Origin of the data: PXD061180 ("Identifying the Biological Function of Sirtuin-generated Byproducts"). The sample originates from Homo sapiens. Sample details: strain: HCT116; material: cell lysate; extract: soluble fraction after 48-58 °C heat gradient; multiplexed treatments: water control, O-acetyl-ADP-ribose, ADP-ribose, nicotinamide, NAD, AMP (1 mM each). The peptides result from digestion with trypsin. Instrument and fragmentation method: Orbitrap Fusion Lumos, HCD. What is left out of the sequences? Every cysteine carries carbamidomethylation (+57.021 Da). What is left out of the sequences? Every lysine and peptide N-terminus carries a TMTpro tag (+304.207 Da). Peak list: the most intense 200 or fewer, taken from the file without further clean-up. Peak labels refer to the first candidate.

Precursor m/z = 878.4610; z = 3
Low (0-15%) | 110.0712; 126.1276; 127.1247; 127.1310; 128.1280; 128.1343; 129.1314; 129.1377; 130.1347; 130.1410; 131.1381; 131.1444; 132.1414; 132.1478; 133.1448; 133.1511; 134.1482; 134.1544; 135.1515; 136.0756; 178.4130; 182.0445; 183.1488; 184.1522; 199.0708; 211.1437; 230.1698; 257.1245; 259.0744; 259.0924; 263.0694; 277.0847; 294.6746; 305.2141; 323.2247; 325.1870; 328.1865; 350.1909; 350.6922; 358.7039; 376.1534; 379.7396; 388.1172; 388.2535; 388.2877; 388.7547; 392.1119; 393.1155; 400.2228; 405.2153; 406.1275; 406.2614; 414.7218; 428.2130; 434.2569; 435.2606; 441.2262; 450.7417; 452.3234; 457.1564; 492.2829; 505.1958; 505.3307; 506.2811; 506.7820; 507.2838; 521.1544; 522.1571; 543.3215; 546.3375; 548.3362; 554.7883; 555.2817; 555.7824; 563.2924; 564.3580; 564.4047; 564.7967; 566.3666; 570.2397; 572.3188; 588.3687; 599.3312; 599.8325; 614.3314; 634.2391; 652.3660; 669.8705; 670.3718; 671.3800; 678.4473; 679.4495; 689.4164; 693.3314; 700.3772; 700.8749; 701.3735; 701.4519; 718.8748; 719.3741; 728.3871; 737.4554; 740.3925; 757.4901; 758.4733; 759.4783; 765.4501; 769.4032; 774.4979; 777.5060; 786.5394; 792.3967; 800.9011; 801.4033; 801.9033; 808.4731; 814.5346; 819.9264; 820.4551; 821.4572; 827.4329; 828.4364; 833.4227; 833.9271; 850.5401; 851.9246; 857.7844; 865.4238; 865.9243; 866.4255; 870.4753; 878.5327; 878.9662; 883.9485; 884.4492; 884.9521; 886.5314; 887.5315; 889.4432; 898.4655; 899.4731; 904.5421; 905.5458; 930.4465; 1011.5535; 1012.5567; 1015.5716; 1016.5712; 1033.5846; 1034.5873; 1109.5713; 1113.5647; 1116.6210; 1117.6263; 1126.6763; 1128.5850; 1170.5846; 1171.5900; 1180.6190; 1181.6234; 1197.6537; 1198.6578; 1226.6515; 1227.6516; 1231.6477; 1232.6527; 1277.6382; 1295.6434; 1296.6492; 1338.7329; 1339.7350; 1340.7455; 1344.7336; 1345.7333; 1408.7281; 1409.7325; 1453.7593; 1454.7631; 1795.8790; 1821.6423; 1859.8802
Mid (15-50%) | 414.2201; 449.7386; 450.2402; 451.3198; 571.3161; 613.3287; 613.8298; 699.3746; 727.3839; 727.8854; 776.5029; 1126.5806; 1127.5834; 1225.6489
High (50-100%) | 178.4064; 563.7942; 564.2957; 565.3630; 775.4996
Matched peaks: b7 2+ at 563.7942 | y4 at 775.4996 | b7 2+ isotope at 564.2957 | y2 at 565.3630 | y4 isotope at 776.5029 | b5 2+ at 449.7386 | y1 at 451.3198 | b4 2+ at 414.2201 | b7 at 1126.5806 | b8 2+ at 613.3287 | b10 2+ at 727.3839 | b10 2+ isotope at 727.8854 | b2 at 571.3161 | b8 2+ isotope at 613.8298 | b3 at 699.3746 | b7 isotope at 1127.5834 | b5 2+ isotope at 450.2402 | b8 at 1225.6489 | b4 at 827.4329 | b6 2+ at 506.2811 | reporter ion at 132.1478 | reporter ion at 128.1343 | reporter ion at 132.1414 | reporter ion at 131.1381 | b6 at 1011.5535 | b5 at 898.4655 | reporter ion at 131.1444 | b7 2+ 2nd isotope at 564.7967 | reporter ion at 133.1511 | reporter ion at 129.1377 | y3 at 678.4473 | reporter ion at 127.1310 | reporter ion at 128.1280 | b8 isotope at 1226.6515 | int PI-CO at 183.1488 | y4 2+ at 388.2535 | reporter ion at 134.1482 | reporter ion at 129.1314 | y5 at 904.5421 | b4 2+ isotope at 414.7218 | reporter ion at 127.1247 | reporter ion at 130.1410 | y2 isotope at 566.3666 | b3 2+ at 350.1909 | reporter ion at 126.1276 | reporter ion at 130.1347 | whole tag at 305.2141 | reporter ion at 134.1544 | b9 isotope at 1339.7350 | b1 at 434.2569 | reporter ion at 133.1448 | b10 isotope at 1454.7631 | reporter ion at 135.1515 | b6 2+ isotope at 506.7820 | b10 at 1453.7593 | b9 at 1338.7329 | int DM[Oxidation] at 263.0694 | y6 at 1033.5846 | b7-NH3 2+ at 555.2817 | b6 isotope at 1012.5567 | b5 isotope at 899.4731 | y5-H2O at 886.5314 | b10 2+ 2nd isotope at 728.3871 | b11 2+ isotope at 801.4033 | int M[Oxidation]EE at 406.1275 | y5 isotope at 905.5458 | b9 2+ at 669.8705 | y8-CH4SO at 1231.6477 | y1 isotope at 452.3234 | b4 isotope at 828.4364 | b3 isotope at 700.3772 | y6 isotope at 1034.5873 | int DM[Oxidation]E at 392.1119 | y4 2nd isotope at 777.5060 | y4-NH3 at 758.4733 | y5-H2O isotope at 887.5315 | int M[Oxidation]E at 277.0847 | b11 2+ at 800.9011 | int PI at 211.1437 | b7-NH3 2+ isotope at 555.7824 | y8 at 1295.6434 | int DM[Oxidation]EE at 521.1544 | y2-NH3 at 548.3362 | y4 2+ isotope at 388.7547 | imm H at 110.0712 | b2 isotope at 572.3188 | a2 at 543.3215 | y7 at 1180.6190 | y8-CH4SO isotope at 1232.6527 | b10-NH3 2+ at 718.8748 | int LDM[Oxidation] at 376.1534 | b8 2+ 2nd isotope at 614.3314 | b7 2nd isotope at 1128.5850 | a5 at 870.4753 | a1 at 406.2614 | y6-H2O at 1015.5716 | int LDV at 328.1865 | int EE at 259.0924 | a8 isotope at 1198.6578 | int PIN at 325.1870 | y3 isotope at 679.4495 | y4-H2O at 757.4901 | b12 2+ at 865.4238 | y9-CH4SO at 1344.7336 | b9 2+ isotope at 670.3718 | y9 at 1408.7281 | b8 2nd isotope at 1227.6516 | y8 isotope at 1296.6492 | a8 at 1197.6537 | b3 2+ isotope at 350.6922 | y6-H2O isotope at 1016.5712 | b10-NH3 2+ isotope at 719.3741 | int M[Oxidation]E-H2O at 259.0744 | b7-H2O 2+ at 554.7883 | b5-NH3 2+ at 441.2262 | y9 isotope at 1409.7325 | int QALD at 428.2130 | y7-CH4SO at 1116.6210 | y7-CH4SO isotope at 1117.6263 | int LDM[Oxidation]E at 505.1958 | int M[Oxidation]EE-H2O at 388.1172 | y9-CH4SO isotope at 1345.7333 | b5 2+ 2nd isotope at 450.7417 | y8-H2O at 1277.6382 | b9 2nd isotope at 1340.7455 | b6 2+ 2nd isotope at 507.2838 | b4-H2O 2+ at 405.2153 | int PI-CO isotope at 184.1522 | b1 isotope at 435.2606 | y4-NH3 isotope at 759.4783 | y7 isotope at 1181.6234 | int DM[Oxidation]EE isotope at 522.1571 | b11 2+ 2nd isotope at 801.9033 | y4-NH3 2+ at 379.7396 | int QQ at 257.1245 | int DM[Oxidation]E isotope at 393.1155
Ranked matches:
1. EHQQALDVLDM[Oxidation]EEPINK	99%
Mods: oxidation on M11
Molecular formula: C101[13C]14H187N25[15N]4O38S
Matched intensity: 84%
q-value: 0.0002
Source protein: Cell division cycle protein 16 homolog (CDC16, Q13042)
Order not shown by the fragments: none